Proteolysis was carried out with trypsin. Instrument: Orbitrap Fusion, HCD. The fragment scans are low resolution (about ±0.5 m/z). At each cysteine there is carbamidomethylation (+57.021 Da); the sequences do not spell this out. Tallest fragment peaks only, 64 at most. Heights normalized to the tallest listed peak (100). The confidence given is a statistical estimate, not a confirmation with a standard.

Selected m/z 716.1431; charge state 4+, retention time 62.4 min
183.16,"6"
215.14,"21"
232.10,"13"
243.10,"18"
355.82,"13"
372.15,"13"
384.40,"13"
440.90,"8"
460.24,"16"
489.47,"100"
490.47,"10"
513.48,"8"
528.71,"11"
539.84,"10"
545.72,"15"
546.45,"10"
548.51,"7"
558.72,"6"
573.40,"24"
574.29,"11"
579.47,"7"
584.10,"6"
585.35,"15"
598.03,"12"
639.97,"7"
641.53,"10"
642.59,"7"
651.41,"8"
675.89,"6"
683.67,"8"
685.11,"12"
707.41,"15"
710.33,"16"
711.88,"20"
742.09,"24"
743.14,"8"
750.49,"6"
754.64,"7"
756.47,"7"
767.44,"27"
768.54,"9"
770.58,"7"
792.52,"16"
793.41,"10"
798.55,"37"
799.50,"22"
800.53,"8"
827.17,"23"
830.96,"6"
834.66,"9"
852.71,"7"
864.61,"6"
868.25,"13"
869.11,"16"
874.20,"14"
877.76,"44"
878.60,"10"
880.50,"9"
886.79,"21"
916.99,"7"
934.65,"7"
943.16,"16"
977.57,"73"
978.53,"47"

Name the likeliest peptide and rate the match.
LEELKRPGTAVSSNTSTIPLGHLVEGR
Confidence: 99%

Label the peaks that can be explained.
y9(2+)	489.47
y9	977.57
y9 iso1	978.53
b25(3+) or b17-H2O(2+)	877.76
y7	767.44
y5	573.40
b14(2+)	742.09
a2 or y2-NH3	215.14
b17(2+)	886.79
prec-H2O(4+)	711.88
b2	243.10
y6	710.33
y4	460.24
b18(2+)	943.16
b15(2+)	792.52
y2	232.10
y6(2+)	355.82
b3	372.15
y7(2+)	384.40
b13(2+)	685.11
b11(2+)	598.03
y5 iso1	574.29
b12(2+)	641.53
y8	880.50
y16(2+) or b24(3+)	834.66
y7 iso1	768.54
y8(2+)	440.90
y12(2+)	639.97
b10(2+)	548.51
y26(3+)	916.99
y24(3+)	830.96
b13-H2O(2+)	675.89

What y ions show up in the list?
y2, y4, y5, y6, y7, y8, y9, y12, y24 and y26.

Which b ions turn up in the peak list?
b2, b3, b10, b11, b12, b13, b14, b15, b17 and b18.

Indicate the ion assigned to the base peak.
Peak at m/z 489.47, assigned y9(2+): the last 9 residues (PLGHLVEGR), charge 2+.

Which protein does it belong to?
3-hydroxyacyl-CoA dehydrogenase NAD-binding domain-containing protein (N4G62_05445, A0ABU5LP28, Sphingomonas sanguinis), residues 108 to 134.